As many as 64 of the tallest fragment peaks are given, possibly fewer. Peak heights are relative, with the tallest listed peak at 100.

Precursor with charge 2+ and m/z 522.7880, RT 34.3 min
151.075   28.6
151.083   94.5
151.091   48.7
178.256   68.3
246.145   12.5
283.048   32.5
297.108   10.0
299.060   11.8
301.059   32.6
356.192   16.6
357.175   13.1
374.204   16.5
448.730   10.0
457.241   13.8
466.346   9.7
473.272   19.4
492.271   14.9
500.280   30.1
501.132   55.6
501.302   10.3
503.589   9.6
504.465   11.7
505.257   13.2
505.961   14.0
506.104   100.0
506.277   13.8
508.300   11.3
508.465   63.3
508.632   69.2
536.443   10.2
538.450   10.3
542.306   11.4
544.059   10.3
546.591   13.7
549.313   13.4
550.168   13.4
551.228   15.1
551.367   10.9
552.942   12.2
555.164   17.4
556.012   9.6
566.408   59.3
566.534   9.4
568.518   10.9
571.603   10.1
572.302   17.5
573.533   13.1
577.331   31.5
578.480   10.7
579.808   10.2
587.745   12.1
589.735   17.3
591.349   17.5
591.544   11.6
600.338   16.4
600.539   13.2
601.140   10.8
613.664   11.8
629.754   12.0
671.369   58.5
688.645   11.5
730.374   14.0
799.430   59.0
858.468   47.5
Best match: SVKQEVQNL (high)
PTMs: none
Precursor mass error: +0.3 ppm
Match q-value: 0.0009
Organism: Homo sapiens
Observed mass: 1043.561 Da
Stretches of unproven order: S1-V2, Q4-E5
Fragment matches:
246.145	y2
356.192	y3-H2O
357.175	y3-NH3
374.204	y3
448.730	b8-NH3 2+
457.241	b8 2+
473.272	y4
572.302	b5
671.369	b6
730.374	y6
799.430	b7
858.468	y7

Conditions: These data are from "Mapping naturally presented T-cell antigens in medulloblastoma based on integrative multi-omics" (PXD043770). Sample: Homo sapiens. The sample: material: brain tumor tissue; clinical group: medulloblastoma; extract: HLA class I immunoprecipitation (W6/32). Keep in mind that nobody digested this sample with a protease before measuring it. The measurements used Orbitrap Fusion Lumos as the mass spectrometer and CID for fragmentation.